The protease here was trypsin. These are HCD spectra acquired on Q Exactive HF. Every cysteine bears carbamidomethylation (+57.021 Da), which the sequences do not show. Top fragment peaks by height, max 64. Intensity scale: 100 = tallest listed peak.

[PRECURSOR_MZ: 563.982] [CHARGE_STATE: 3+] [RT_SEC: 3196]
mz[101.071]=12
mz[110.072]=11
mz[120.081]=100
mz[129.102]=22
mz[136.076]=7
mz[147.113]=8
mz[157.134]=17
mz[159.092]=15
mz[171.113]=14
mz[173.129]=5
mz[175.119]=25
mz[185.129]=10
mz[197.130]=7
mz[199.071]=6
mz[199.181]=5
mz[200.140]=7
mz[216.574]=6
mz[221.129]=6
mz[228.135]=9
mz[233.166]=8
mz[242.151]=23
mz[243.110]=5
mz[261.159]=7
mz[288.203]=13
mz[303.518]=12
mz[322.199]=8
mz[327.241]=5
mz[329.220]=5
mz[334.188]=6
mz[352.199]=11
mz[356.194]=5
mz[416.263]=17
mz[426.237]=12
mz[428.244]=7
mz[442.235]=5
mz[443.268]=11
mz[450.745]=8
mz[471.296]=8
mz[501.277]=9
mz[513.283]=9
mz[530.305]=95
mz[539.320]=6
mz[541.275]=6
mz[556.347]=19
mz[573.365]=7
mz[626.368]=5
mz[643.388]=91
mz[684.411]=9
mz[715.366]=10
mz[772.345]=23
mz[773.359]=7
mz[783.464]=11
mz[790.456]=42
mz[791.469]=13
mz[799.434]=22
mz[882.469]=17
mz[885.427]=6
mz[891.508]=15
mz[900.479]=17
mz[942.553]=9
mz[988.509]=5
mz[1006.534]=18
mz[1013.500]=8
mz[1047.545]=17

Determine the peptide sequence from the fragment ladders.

The neutral mass is 1688.924 Da for the 3+ precursor at m/z 563.982.

y ions, from the C-terminus, starting at water plus a proton (19.018):
y1 175.119: +156.101 = R
y2 288.203: +113.084 = L/I
y3 416.263: +128.060 = Q
y4 530.305: +114.042 = N
y5 643.388: +113.083 = L/I
y6 790.456: +147.068 = F
y7 891.508: +101.052 = T
y8 1006.534: +115.026 = D
The last y ion falls 683.40 short of MH+, which corresponds to residues left unassigned

b ions: N-terminus first, starting mass one proton (1.007):
b ion 329.220: +328.213 = residues left unassigned
b ion 556.347: +227.127 = a gap consistent with A + R, or L/I + N, or Q + V
b ion 684.411: +128.064 = Q
b ion 799.434: +115.023 = D
b ion 900.479: +101.045 = T
b ion 1047.545: +147.066 = F

Combined: <gap 328.213><gap 227.127>QDTFLNQLR. These steps give only the mass of each gap. L = Leu or Ile.

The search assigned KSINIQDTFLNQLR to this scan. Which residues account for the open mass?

328.213 = KSI (calculated 328.211)
227.127 = NI (calculated 227.127)
Calculated mass 1688.921 Da; observed 1688.924 Da.

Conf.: 99%
Identified fragments: {"imm(Q)": 101.071, "imm(F)": 120.081, "y1": 175.119, "int(IN-CO)": 200.140, "int(IN)": 228.135, "int(FL-CO)": 233.166, "int(IQ)": 242.151, "int(NQ)": 243.110, "int(FL)": 261.159, "y2": 288.203, "y5++": 322.199, "b3": 329.220, "int(NIQ)": 356.194, "y3": 416.263, "b4-NH3": 426.237, "b8-NH3++": 442.235, "b8++": 450.745, "y4-NH3": 513.283, "y4": 530.305, "b5-NH3": 539.320, "b5": 556.347, "y5-NH3": 626.368, "y5": 643.388, "b6": 684.411, "y6": 790.456, "b7": 799.434, "b8-H2O": 882.469, "y7": 891.508, "b8": 900.479, "y8": 1006.534, "b9": 1047.545}